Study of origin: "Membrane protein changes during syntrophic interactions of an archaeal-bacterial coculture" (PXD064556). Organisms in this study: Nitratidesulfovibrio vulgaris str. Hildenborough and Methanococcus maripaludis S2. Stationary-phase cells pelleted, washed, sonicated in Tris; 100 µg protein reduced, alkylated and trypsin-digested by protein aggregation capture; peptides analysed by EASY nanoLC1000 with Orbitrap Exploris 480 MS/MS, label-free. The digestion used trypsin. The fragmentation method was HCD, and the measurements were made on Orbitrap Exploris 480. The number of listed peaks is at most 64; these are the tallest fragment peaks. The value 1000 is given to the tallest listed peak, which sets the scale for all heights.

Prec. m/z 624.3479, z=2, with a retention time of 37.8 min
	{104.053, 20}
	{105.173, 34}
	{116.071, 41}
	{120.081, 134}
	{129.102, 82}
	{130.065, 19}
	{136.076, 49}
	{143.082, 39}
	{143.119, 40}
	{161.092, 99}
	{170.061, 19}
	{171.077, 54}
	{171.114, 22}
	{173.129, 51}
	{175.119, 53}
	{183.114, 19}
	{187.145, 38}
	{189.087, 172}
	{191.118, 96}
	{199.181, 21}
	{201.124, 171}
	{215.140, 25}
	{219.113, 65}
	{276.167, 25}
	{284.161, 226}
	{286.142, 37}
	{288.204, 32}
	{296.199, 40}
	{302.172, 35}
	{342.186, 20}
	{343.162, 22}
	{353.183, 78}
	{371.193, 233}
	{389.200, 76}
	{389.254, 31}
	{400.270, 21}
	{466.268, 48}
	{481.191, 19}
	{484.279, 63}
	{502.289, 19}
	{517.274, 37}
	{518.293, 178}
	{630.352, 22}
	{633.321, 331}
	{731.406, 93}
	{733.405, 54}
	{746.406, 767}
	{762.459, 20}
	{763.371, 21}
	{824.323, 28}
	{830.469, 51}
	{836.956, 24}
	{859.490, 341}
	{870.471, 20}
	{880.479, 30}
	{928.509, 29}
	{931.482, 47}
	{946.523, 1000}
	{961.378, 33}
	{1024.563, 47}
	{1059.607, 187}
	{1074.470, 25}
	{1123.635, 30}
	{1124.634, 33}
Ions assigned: 175.119 -> y1, 276.167 -> y2, 389.254 -> y3, 518.293 -> y4, 633.321 -> y5, 746.406 -> y6, 859.490 -> y7, 946.523 -> y8, 1059.607 -> y9, 189.087 -> b2, 302.172 -> b3, 389.200 -> b4, 502.289 -> b5, 928.509 -> y8-H2O, 171.077 -> b2-H2O, 284.161 -> b3-H2O, 371.193 -> b4-H2O, 484.279 -> b5-H2O, 161.092 -> a2, 173.129 -> IS-CO internal, 183.114 -> IS-H2O internal, 187.145 -> TI-CO internal, 201.124 -> IS internal, 215.140 -> TI internal
Suggested sequence: STISIIDELTR (near certain)
Formula: C53H94N14O20
Mass error: +3.5 ppm
Share of listed intensity explained: 72%
Backbone bonds with an ion: 9 of 10
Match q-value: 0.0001
From protein: 4-phosphopantoate--beta-alanine ligase (MMP1306, Q6LXP3)
Location: 193-203